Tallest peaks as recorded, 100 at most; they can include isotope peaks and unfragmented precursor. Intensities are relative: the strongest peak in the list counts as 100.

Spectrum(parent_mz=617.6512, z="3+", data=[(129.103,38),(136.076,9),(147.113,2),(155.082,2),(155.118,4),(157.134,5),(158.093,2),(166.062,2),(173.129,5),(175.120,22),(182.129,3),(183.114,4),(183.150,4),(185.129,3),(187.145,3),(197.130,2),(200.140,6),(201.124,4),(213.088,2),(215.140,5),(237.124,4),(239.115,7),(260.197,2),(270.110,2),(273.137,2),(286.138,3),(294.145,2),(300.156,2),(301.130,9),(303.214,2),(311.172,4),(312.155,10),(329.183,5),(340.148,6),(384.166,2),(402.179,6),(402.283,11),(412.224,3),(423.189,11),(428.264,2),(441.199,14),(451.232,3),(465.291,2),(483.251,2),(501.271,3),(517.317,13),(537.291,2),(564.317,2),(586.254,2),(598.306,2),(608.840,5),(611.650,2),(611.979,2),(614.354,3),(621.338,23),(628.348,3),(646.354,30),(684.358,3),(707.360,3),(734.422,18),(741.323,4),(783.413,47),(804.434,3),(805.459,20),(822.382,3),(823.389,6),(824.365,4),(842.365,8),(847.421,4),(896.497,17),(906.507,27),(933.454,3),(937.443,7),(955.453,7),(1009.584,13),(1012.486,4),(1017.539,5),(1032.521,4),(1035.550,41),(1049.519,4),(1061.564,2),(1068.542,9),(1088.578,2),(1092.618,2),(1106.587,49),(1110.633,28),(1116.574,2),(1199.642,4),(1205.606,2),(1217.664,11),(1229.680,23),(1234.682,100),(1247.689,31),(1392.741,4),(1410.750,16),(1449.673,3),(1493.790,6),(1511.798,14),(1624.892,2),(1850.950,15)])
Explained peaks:
| m/z | ion |
|---|---|
| 175.120 | y1+ +R |
| 303.214 | y2+ +K |
| 402.283 | y3+ +V |
| 517.317 | y4+ +D |
| 646.354 | y5+ +E |
| 783.413 | y6+ +H |
| 896.497 | y7+ +L |
| 1009.584 | y8+ +L |
| 1110.633 | y9+ +T |
| 1247.689 | y10+ +H |
| 1410.750 | y11+ +Y |
| 1511.798 | y12+ +T |
| 1624.892 | y13+ +I |
| 340.148 | b3+ +(pyro)-QDI |
| 441.199 | b4+ +T |
| 741.323 | b6+ +YH |
| 842.365 | b7+ +T |
| 955.453 | b8+ +L |
| 1068.542 | b9+ +L |
| 1205.606 | b10+ +H |
| 1449.673 | b12+ +ED |
| 158.093 | y1-NH3+ |
| 628.348 | y5-H2O+ |
| 1092.618 | y9-H2O+ |
| 1229.680 | y10-H2O+ |
| 1392.741 | y11-H2O+ |
| 1493.790 | y12-H2O+ |
| 804.434 | y13-NH3++ |
| 423.189 | b4-H2O+ |
| 586.254 | b5-H2O+ |
| 824.365 | b7-H2O+ |
| 937.443 | b8-H2O+ |
| 312.155 | a3+ |
| 611.650 | precursor-H2O+++ |
| 1850.950 | precursor+ |
| 187.145 | internal IT-CO |
| 197.130 | internal IT-H2O |
| 215.140 | internal IT |
| 239.115 | internal HT |
| 273.137 | internal YH-CO |
| 301.130 | internal YH |
| 384.166 | internal TYH-H2O |
| 402.179 | internal TYH |
| 136.076 | immonium Y |
| 611.979 | precursor-H2O+++ 13C |
Top hit: (pyro)-QDITYHTLLHEDVKR (near certain)
Modified residues: cyclisation to pyroglutamate on the N-terminus; Formula: C82H127N23O26; Calculated mass: 1849.9323 Da; Explained intensity: 48%; Bonds covered: 13 of 14; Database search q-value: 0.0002; From protein: Citrate synthase (gltA2, A0ABY3Z882); Location: 110-124; Protein's organism: Streptomyces rimosus

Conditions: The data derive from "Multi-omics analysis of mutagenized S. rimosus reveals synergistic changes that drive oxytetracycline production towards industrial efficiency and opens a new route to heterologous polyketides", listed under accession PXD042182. The analysed material came from Streptomyces rimosus subsp. rimosus. The sample: material: cells. Cleaved with trypsin. Note that the instrument was Q Exactive HF. Charge deconvolution was applied to those fragments whose charge was readable.